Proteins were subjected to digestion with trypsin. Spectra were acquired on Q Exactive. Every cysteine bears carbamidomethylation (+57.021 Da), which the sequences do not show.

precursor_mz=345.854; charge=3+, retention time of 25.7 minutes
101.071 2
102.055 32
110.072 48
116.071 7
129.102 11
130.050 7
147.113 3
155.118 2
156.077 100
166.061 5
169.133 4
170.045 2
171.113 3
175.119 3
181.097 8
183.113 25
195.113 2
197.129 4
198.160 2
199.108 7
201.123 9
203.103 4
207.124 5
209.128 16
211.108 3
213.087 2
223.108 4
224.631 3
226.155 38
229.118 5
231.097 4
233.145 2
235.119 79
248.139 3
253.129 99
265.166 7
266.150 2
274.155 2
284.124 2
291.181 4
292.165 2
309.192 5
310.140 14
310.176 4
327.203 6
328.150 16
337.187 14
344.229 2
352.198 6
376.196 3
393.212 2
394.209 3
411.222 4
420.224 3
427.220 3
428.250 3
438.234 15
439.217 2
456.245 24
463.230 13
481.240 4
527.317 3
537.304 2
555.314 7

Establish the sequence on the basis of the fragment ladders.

The neutral mass of the precursor (m/z 345.854, 3+) is 1034.540 Da.

y ladder from the C-terminus, baseline water + proton = 19.018:
y1 156.077: +137.059 = H
y2 253.129: +97.052 = P
y3 352.198: +99.069 = V
y4 481.240: +129.042 = E
The last y ion falls 554.31 short of MH+, which corresponds to a stretch that the mass alone does not identify

b-ion series, N-terminus onward, starting at 1.007 (a proton):
b2 226.155: +225.148 = a gap consistent with K + P
b3 327.203: +101.048 = T
b4 456.245: +129.042 = E
b5 555.314: +99.069 = V

These singly charged ions give only part of the sequence: [225.148]TEVEVPH.

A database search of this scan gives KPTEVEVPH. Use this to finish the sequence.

- KP: calculated 225.148, observed 225.148
The peptide's calculated mass is 1034.540 Da.

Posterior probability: 0.99
Assignments: 156.077 [y1], 253.129 [y2], 352.198 [y3], 481.240 [y4], 226.155 [b2], 327.203 [b3], 456.245 [b4], 555.314 [b5], 235.119 [y2-H2O], 463.230 [y4-H2O], 209.128 [b2-NH3], 309.192 [b3-H2O], 310.176 [b3-NH3], 438.234 [b4-H2O], 439.217 [b4-NH3], 537.304 [b5-H2O], 198.160 [a2], 428.250 [a4], 527.317 [a5], 169.133 [internal VP-CO], 171.113 [internal PT-CO], 181.097 [internal PT-H2O], 197.129 [internal VP], 199.108 [internal PT], 201.123 [internal EV-CO], 203.103 [internal TE-CO], 211.108 [internal EV-H2O], 213.087 [internal TE-H2O], 229.118 [internal EV], 231.097 [internal TE], 310.140 [internal PTE-H2O], 328.150 [internal PTE], 427.220 [internal PTEV], 102.055 [imm E], 110.072 [imm H]